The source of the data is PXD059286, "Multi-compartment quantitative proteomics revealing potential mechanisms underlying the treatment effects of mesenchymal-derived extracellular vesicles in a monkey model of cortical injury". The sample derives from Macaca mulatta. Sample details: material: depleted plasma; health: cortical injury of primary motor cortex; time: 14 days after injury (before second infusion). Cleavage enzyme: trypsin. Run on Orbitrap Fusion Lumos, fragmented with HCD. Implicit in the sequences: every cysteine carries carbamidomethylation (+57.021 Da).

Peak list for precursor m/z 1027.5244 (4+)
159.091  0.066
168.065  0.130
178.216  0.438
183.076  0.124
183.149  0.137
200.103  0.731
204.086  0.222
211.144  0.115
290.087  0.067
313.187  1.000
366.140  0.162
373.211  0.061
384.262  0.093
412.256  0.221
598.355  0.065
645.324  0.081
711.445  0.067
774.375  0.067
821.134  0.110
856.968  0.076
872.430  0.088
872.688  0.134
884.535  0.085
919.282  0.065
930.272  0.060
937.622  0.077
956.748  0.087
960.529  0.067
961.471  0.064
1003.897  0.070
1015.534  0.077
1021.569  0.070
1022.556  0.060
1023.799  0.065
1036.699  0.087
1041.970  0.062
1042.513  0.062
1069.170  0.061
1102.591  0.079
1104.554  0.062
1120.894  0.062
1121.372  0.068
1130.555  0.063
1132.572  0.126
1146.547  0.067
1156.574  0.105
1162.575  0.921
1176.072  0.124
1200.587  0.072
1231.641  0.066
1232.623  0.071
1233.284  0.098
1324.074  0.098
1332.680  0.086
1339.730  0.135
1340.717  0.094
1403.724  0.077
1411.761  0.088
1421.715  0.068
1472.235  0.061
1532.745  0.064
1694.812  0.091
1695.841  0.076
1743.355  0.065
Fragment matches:
* 960.53 = y8
* 1102.59 = y10 +AA
* 1231.64 = y11 +E
* 1332.68 = y12 +T
* 1403.72 = y13 +A
* 1532.75 = y14 +E
* 1132.57 = y21^2
* 1176.07 = y22^2 +S
* 1232.62 = y23^2 +I
* 1694.81 = y31^2
* 1743.36 = y32^2 +P
* 1162.58 = y32^3
* 200.10 = b2 +AQ
* 313.19 = b3 +L
* 412.26 = b4 +V
* 183.08 = b2-17
* 384.26 = a4
* 183.15 = internal PL-28
* 211.14 = internal PL
* 645.32 = internal PPSTYV
Top hit: AQLVPLPPSTYVEFTISGTDCVAKEATEAANCNLLAKK 0.90
Molecular formula: C180H292N46O59S2
Cleavages seen: 14 of 37
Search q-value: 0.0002
Measured neutral mass: 4106.068 Da
Stretches of unproven order: A1-Q2, P5-L6, P8-T15, G18-K24, N31-K38